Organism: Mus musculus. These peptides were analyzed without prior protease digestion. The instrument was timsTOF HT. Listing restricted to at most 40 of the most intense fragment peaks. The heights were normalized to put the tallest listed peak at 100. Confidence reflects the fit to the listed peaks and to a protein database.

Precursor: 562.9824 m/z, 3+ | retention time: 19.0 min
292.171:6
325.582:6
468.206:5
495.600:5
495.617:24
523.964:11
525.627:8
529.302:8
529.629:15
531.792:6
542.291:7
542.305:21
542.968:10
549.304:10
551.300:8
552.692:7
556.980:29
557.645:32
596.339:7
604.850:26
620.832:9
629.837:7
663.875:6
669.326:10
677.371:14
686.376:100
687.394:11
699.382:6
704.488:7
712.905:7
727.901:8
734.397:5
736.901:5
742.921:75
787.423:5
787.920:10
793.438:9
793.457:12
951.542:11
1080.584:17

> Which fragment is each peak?
495.617  y(11)+++
531.792  y(8)-H2O++
556.980  parent-H2O+++
596.339  y(9)-NH3++
604.850  y(9)++
677.371  y(10)-H2O++
686.376  y(10)++
712.905  b(11)++
734.397  y(11)-NH3++
742.921  y(11)++
793.438  y(12)++
951.542  y(7)+
1080.584  y(8)+

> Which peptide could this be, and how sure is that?
TTIYKEFEKRKML 0.99